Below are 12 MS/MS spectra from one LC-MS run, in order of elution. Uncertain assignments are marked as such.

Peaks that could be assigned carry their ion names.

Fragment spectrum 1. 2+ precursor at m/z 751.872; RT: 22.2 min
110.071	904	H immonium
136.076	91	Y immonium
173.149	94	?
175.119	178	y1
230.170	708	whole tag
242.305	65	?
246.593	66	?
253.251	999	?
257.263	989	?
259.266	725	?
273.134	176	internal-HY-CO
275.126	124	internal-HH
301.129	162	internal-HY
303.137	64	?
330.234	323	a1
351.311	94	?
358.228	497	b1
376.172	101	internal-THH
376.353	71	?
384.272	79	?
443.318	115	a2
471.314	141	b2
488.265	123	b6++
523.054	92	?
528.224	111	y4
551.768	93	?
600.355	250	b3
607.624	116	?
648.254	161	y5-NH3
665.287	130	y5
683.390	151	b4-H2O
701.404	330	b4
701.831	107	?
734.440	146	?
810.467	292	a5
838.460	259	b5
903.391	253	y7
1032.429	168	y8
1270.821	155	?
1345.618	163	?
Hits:
* [+229.1629]-QIETHHYCSR	0.90

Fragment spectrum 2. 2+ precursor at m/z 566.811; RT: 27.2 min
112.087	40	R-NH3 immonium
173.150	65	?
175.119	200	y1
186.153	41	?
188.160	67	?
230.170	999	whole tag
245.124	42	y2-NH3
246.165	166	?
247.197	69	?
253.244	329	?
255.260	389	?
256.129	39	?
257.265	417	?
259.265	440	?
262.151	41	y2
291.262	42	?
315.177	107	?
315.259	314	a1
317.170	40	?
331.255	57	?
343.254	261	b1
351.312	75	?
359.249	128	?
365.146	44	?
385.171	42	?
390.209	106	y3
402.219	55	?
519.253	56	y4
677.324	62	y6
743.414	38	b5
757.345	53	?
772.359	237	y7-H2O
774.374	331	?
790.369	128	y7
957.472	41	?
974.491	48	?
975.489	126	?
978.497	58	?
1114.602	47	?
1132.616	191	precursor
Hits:
* [TMT6plex]-IP[Oxidation]GTEQSR	0.70

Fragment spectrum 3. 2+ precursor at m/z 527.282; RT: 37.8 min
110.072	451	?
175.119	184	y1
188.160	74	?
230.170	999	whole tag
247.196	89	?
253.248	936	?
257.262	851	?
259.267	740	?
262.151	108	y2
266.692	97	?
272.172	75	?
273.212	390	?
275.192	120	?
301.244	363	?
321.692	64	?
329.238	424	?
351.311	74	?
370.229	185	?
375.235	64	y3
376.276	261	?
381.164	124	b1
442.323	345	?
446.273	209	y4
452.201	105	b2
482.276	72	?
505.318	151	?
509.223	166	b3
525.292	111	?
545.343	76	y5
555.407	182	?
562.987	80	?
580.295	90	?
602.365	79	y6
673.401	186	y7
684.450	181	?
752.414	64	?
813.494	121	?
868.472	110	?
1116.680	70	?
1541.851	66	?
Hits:
* [+229.1629]-C[+47.9847]AGVALSR	0.40

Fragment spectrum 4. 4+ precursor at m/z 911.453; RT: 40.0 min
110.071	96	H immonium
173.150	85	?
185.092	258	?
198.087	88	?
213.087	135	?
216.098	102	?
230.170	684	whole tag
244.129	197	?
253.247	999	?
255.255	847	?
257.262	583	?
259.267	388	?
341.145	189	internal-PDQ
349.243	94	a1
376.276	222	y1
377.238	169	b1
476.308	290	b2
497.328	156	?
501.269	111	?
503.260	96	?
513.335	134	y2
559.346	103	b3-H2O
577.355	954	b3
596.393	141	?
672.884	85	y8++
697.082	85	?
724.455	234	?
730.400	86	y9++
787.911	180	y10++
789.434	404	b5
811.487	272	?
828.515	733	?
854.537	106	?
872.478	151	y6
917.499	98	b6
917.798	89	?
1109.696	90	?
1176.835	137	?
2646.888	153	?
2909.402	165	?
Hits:
* [TMT6plex]-FVTPDQTTTTNTTTTNDDDK[TMT6plex]N[Deamidated]GTSNHK[TMT6plex]	0.90
Formula: C143[13C]12H247N38[15N]3O59
Theoretical neutral mass: 3641.7901 Da
Bonds covered: 11 of 26

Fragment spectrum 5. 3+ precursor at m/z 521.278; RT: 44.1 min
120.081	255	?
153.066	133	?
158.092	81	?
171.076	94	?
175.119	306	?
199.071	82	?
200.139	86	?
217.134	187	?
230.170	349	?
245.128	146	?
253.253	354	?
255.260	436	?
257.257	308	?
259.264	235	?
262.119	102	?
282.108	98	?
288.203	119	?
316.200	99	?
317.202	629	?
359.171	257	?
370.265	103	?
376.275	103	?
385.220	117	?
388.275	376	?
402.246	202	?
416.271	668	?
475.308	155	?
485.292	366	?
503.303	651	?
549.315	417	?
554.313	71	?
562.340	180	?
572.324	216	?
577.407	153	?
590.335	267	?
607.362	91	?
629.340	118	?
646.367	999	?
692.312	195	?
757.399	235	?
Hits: unassigned

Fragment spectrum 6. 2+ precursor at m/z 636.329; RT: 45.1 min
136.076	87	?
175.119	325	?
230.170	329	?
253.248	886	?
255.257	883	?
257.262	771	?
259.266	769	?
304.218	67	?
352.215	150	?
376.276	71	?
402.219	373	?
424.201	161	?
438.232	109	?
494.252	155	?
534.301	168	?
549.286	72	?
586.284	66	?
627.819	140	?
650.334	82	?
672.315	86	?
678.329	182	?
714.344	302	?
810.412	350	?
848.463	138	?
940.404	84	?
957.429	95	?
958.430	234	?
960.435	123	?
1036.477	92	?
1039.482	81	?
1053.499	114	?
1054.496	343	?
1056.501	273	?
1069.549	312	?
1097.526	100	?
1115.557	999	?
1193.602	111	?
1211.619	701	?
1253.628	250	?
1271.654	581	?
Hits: none found

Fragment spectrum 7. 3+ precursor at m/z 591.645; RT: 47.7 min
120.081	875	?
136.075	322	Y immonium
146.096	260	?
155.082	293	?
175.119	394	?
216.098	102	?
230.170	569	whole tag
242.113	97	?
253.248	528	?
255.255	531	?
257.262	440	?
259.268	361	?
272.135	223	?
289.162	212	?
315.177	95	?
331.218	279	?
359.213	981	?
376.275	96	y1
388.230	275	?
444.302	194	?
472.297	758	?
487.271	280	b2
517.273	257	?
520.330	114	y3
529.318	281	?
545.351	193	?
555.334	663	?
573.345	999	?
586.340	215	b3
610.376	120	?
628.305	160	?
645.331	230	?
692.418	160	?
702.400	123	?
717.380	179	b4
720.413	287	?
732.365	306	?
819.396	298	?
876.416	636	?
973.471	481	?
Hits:
* [TMT6plex]-QEVMIGYSDSGK[TMT6plex] selected as M+1	0.30

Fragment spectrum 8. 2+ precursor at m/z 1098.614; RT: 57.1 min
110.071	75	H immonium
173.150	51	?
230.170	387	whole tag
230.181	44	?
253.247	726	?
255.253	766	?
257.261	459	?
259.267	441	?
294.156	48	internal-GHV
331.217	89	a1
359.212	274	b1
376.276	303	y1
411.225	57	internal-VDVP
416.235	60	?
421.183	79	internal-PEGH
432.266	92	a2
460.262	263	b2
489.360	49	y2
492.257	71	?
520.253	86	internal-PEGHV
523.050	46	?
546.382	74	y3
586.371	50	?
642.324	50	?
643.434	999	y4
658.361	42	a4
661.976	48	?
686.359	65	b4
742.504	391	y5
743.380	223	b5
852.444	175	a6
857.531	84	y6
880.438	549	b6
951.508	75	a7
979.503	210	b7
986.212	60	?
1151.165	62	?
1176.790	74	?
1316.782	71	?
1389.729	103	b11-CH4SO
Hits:
* [TMT6plex]-ETPEGHVIM[Oxidation]VDVPGLK[TMT6plex] selected as M+1	0.99
Formula: C92[13C]8H165N21[15N]2O29S
Theoretical neutral mass: 2194.2073 Da
Bonds covered: 12 of 15

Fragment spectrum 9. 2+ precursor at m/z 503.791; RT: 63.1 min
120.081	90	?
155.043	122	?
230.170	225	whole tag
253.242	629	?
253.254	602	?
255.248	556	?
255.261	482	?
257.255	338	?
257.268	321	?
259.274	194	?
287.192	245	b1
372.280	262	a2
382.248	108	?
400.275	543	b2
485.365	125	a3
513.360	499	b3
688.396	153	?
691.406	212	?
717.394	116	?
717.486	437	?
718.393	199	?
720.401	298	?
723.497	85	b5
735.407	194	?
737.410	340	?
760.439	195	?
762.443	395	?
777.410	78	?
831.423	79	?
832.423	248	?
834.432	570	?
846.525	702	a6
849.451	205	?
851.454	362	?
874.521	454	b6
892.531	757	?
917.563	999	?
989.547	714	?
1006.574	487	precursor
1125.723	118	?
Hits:
* [TMT6plex]-GIIPLEN and a sodium ion in place of a proton (+21.982 Da), position not fixed by the fragments	0.90

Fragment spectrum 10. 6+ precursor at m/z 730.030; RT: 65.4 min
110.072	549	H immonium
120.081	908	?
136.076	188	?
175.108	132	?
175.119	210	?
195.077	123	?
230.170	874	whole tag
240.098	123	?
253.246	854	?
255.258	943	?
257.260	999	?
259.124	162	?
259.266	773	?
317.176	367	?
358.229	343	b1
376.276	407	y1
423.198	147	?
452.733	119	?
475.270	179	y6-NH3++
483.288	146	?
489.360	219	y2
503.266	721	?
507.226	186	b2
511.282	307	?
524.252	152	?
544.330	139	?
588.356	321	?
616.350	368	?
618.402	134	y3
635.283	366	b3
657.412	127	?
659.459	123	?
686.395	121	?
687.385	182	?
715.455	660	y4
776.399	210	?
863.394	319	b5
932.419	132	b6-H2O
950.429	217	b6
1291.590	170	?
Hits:
* [+229.1629]-QC[+45.9877]QLDSINALEPDHRVESEAGLTETWNPNHPELK[+229.1629]	0.90

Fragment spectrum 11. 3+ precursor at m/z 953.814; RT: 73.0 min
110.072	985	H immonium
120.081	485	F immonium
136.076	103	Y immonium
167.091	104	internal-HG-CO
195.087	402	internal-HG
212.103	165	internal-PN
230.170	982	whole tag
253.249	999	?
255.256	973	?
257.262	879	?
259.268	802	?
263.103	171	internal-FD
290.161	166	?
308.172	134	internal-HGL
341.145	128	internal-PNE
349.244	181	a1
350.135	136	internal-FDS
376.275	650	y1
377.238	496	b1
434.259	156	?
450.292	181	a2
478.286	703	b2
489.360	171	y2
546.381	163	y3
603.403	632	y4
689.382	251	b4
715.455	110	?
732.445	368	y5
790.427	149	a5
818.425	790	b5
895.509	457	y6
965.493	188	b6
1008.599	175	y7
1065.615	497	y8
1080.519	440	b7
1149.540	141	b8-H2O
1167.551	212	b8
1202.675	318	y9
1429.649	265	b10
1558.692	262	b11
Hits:
* [TMT6plex]-FTPNEFDSFDEVHGLYEGGIK[TMT6plex]	0.99
Formula: C126[13C]8H193N27[15N]2O40
Theoretical neutral mass: 2858.4169 Da
Bonds covered: 18 of 20

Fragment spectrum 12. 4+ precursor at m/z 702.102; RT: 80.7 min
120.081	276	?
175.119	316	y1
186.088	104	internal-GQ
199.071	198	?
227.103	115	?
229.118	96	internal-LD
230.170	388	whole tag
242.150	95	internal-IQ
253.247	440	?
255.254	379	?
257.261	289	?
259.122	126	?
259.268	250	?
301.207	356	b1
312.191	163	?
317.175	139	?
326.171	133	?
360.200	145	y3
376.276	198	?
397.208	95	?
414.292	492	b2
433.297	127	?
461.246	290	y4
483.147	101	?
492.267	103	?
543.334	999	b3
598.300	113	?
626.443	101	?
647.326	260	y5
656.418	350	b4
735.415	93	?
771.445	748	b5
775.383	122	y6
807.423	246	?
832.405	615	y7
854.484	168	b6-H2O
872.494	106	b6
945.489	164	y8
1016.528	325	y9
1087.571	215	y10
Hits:
* [TMT6plex]-AIELDTESDGSEIQAALGQWTGQR selected as M+1	0.95
Formula: C116[13C]4H191N32[15N]O44
Theoretical neutral mass: 2803.3827 Da
Bonds covered: 15 of 23

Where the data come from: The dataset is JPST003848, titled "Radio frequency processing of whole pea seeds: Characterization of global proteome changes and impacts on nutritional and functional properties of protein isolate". Material from Lathyrus oleraceus subsp. oleraceus was analysed. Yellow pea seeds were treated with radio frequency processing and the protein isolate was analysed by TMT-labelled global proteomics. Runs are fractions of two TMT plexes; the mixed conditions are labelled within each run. Proteolytic enzyme: trypsin. Spectra were acquired on Q Exactive.